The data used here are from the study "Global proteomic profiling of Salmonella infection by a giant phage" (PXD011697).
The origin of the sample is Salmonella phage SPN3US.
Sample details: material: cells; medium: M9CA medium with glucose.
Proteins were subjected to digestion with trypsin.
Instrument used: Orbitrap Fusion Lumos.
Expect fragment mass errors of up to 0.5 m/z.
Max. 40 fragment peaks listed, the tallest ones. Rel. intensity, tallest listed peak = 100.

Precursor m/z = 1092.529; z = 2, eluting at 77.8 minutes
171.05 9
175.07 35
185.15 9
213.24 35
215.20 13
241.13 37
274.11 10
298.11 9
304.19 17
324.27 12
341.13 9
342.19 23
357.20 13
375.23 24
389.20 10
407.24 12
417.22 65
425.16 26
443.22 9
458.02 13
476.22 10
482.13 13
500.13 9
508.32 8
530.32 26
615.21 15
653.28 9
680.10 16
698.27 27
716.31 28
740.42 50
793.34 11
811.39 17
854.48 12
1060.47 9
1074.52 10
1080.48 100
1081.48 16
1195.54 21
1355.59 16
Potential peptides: {"(+26.02)-DVTTGDTLC(+57.02)DPENPIILER": "85%", "something else": "15%"}
Monoisotopic mass: 2183.0416 Da
Share of listed intensity explained: 75%
Bond coverage: 15 of 18
Measured neutral mass: 2183.043 Da
Fragment assignments:
m/z 1080.48: y9+
m/z 417.22: y3+
m/z 740.42: y6+
m/z 241.13: b2+
m/z 213.24: a2+
m/z 175.07: y1+
m/z 716.31: b7+
m/z 698.27: b7-H2O+
m/z 425.16: b4-H2O+
m/z 530.32: y4+
m/z 342.19: b3+
m/z 1195.54: y10+
m/z 304.19: y2+
m/z 811.39: b8-H2O+
m/z 1081.48: y9+ iso1
m/z 1355.59: y11+
m/z 615.21: b6+
m/z 482.13: b5-H2O+
m/z 324.27: b3-H2O+
m/z 854.48: y7+
m/z 443.22: b4+
m/z 500.13: b5+